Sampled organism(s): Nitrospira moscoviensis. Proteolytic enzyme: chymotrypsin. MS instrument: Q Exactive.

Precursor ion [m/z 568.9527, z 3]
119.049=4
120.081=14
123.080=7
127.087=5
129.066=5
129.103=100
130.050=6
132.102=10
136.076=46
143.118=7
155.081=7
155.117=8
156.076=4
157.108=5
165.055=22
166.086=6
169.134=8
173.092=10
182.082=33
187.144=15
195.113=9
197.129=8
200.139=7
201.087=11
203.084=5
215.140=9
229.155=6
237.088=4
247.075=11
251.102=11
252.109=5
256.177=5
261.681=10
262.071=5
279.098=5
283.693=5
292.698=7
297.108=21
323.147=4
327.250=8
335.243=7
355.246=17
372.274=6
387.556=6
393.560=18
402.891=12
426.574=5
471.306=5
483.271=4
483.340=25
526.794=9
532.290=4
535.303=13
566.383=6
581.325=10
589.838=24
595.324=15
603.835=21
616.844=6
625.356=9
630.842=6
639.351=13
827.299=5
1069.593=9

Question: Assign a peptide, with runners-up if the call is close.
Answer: RVVKTLEENHAMDY
How sure: very strong

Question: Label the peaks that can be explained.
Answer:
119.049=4 none
120.081=14 none
123.080=7 none
127.087=5 none
129.066=5 none
129.103=100 none
130.050=6 none
132.102=10 none
136.076=46 imm(Y)
143.118=7 none
155.081=7 none
155.117=8 none
156.076=4 none
157.108=5 none
165.055=22 none
166.086=6 none
169.134=8 none
173.092=10 none
182.082=33 y1
187.144=15 none
195.113=9 none
197.129=8 none
200.139=7 none
201.087=11 none
203.084=5 none
215.140=9 none
229.155=6 none
237.088=4 none
247.075=11 none
251.102=11 none
252.109=5 none
256.177=5 b2
261.681=10 none
262.071=5 none
279.098=5 y2-H2O
283.693=5 b5-H2O 2+
292.698=7 b5 2+
297.108=21 y2
323.147=4 internal-NHA
327.250=8 a3
335.243=7 none
355.246=17 b3
372.274=6 none
387.556=6 none
393.560=18 none
402.891=12 none
426.574=5 none
471.306=5 none
483.271=4 none
483.340=25 b4
526.794=9 b9-NH3 2+
532.290=4 none
535.303=13 b9 2+
566.383=6 b5-H2O
581.325=10 none
589.838=24 none
595.324=15 b10-NH3 2+
603.835=21 b10 2+
616.844=6 none
625.356=9 none
630.842=6 b11-NH3 2+
639.351=13 b11 2+
827.299=5 none
1069.593=9 b9